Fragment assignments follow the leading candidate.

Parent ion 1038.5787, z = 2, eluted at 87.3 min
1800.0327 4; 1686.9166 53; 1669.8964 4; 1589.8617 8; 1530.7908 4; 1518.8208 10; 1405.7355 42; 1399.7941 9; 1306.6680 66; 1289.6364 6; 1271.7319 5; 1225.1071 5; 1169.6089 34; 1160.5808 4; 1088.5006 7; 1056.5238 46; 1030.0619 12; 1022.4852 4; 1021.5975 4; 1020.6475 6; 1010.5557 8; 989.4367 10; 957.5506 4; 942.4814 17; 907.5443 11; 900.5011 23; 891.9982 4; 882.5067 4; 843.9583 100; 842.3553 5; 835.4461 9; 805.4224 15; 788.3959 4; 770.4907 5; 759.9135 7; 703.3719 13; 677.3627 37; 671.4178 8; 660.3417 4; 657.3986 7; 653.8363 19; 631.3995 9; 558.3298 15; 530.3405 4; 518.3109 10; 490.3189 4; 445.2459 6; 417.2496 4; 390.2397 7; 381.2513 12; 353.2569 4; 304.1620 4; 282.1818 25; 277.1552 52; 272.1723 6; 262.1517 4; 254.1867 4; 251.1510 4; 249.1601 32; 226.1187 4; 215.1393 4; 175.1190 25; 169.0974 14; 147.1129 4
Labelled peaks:
ion	m/z
int PA	169.0974
y1	175.1190
int QP	226.1187
a2	249.1601
int HI	251.1510
b2	277.1552
int LPA	282.1818
y2	304.1620
int PAIV	381.2513
b3	390.2397
y3	417.2496
int PAIVH	518.3109
b5	558.3298
y10++	653.8363
y5-NH3	660.3417
b6	671.4178
y5	677.3627
y11++	703.3719
y12++	759.9135
y6-NH3	788.3959
y6	805.4224
y14-NH3++	835.4461
y14++	843.9583
y15++	900.5011
b8	907.5443
y7	942.4814
prec-NH3++	1030.0619
y8	1056.5238
y9	1169.6089
b11	1271.7319
y10-NH3	1289.6364
y10	1306.6680
b12	1399.7941
y11	1405.7355
y12	1518.8208
y13	1589.8617
y14-NH3	1669.8964
y14	1686.9166
Match: YLLPAIVHINHQPYLER
How sure: 0.99
Modified residues: none; Share of listed intensity explained: 85%; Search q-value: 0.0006; Protein's organism: Homo sapiens; Measured neutral mass: 2075.143 Da; Peptide ends: one end was not made by the enzyme

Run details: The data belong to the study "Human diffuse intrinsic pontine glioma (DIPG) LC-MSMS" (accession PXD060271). Organism: Homo sapiens. Cleavage enzyme: trypsin. Instrument: Q Exactive HF (fragmentation by HCD).